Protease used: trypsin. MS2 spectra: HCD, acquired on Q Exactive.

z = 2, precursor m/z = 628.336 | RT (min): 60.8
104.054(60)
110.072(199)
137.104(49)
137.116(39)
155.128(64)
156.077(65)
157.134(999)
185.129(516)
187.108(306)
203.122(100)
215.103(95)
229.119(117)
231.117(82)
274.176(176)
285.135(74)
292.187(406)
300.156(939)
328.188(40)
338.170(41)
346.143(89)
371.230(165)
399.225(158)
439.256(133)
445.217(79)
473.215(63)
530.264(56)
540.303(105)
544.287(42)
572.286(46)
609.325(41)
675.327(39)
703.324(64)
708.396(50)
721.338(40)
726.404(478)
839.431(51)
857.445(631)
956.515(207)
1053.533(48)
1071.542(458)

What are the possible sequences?
ALDVMVSTFHK(+8.01)
Reliability: 0.99

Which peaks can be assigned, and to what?
104.054 immonium M; 110.072 immonium H; 137.116 y1-H2O; 155.128 y1; 157.134 a2; 185.129 b2; 187.108 int. VS; 203.122 int. VM-CO; 215.103 int. DV; 229.119 int. LD; 231.117 int. VM; 274.176 y2-H2O; 285.135 int. FH; 292.187 y2; 300.156 b3; 328.188 int. LDV; 346.143 int. DVM; 371.230 a4; 399.225 b4; 439.256 y3; 473.215 int. STFH; 530.264 b5; 540.303 y4; 609.325 y5-H2O; 708.396 y6-H2O; 726.404 y6; 839.431 y7-H2O; 857.445 y7; 956.515 y8; 1053.533 y9-H2O; 1071.542 y9

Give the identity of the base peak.
The peak at m/z 157.134 is a2: the first 2 residues (AL), charge 1+, minus CO.

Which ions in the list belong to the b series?
b2, b3, b4 and b5.

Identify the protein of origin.
Protein S100-A4 (S100A4, P26447), residues 8 to 18.